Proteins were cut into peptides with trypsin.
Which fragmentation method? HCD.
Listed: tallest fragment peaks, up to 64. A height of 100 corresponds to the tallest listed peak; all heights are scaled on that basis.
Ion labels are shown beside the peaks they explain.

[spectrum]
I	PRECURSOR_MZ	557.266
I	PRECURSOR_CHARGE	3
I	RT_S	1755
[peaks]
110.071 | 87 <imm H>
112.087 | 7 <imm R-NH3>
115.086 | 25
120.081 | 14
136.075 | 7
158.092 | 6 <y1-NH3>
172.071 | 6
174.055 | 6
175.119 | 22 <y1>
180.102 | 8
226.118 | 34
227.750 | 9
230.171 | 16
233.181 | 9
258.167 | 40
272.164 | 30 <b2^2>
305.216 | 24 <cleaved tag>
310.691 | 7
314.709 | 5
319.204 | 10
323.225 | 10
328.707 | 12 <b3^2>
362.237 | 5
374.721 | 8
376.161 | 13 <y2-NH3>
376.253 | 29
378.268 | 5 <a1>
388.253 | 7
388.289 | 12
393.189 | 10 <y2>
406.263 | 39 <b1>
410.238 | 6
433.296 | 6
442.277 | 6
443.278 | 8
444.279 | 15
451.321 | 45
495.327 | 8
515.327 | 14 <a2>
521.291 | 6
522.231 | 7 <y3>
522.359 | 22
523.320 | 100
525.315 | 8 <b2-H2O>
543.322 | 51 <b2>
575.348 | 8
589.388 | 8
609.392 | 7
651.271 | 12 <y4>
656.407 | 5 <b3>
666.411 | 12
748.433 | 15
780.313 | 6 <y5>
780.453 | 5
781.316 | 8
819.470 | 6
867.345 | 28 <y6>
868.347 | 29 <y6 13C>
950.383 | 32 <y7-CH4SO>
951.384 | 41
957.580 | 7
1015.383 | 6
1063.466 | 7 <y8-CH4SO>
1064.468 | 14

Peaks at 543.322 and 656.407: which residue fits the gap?
Difference 113.085, in line with leucine or isoleucine (L/I) (residue mass 113.084).

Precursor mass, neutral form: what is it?
1668.776 Da, where the mass equals 3 times (m/z − 1.00728).

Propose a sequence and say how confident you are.
(tmtpro)-THLM(ox)SEEEW(diox)R, 0.90